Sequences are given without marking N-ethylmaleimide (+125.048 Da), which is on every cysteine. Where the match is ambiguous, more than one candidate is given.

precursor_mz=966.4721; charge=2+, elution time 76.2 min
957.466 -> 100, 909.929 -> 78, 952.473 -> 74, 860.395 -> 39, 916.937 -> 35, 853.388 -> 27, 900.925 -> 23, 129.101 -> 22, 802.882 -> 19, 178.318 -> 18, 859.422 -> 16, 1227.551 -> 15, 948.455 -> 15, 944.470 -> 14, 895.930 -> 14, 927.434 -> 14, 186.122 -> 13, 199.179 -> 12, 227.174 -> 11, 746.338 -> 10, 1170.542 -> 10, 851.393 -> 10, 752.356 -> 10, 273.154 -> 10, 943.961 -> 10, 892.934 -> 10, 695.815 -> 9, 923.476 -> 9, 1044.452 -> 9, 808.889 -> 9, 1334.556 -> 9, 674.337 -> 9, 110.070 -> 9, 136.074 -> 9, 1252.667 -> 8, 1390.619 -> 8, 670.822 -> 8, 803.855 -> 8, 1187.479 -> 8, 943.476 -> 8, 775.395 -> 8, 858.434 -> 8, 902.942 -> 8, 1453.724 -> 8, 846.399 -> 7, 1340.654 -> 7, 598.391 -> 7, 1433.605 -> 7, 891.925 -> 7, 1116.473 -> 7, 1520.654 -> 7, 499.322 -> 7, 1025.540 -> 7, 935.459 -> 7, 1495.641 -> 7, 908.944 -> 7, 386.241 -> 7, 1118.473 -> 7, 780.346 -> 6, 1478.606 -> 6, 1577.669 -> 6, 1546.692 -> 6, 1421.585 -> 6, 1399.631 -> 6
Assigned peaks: none made
Possible identities: unknown
Neutral mass: 1930.930 Da

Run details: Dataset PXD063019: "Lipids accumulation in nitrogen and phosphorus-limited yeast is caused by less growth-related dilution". Species in the dataset: Yarrowia lipolytica and Rhodotorula toruloides. The sample: strain: IFO0880; material: cells; method: label-free data-dependent acquisition, Orbitrap Fusion Lumos. Protease for the digest: trypsin. Which fragmentation method? HCD.